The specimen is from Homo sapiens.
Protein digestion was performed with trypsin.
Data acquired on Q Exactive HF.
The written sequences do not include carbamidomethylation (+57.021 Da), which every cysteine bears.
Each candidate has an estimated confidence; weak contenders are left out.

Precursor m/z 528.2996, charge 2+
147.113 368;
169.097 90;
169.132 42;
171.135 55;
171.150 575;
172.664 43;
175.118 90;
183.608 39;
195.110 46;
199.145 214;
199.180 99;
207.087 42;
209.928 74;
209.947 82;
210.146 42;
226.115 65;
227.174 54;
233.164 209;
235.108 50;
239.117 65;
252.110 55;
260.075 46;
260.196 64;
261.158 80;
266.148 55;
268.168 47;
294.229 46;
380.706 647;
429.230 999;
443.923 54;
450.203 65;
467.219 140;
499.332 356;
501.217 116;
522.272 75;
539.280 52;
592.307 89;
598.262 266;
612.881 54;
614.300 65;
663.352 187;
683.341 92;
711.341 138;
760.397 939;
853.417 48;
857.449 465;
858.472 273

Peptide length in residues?
A total of 10 residues.

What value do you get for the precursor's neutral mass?
1054.585 Da, found by subtracting 1.00728 from the m/z and multiplying the difference by 2.

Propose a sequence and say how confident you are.
1) VVPPASNMLK [99%]

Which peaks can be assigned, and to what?
  147.113 y1
  169.097 internal-PA
  171.150 a2
  199.145 b2
  260.196 y2
  266.148 internal-PPA
  380.706 y7 2+
  429.230 y8 2+
  592.307 y5
  598.262 internal-PPASNM
  614.300 internal-PASNML
  663.352 y6
  760.397 y7
  857.449 y8

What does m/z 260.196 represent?
Peak m/z 260.196 -> y2: the last 2 residues (LK), charge 1+.

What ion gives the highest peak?
The ion y8 2+ gives the peak at m/z 429.230; it corresponds to the last 8 residues (PPASNMLK), charge 2+.

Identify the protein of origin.
Cysteine-rich secretory protein 1 (CRISP1, P54107), residues 55 to 64.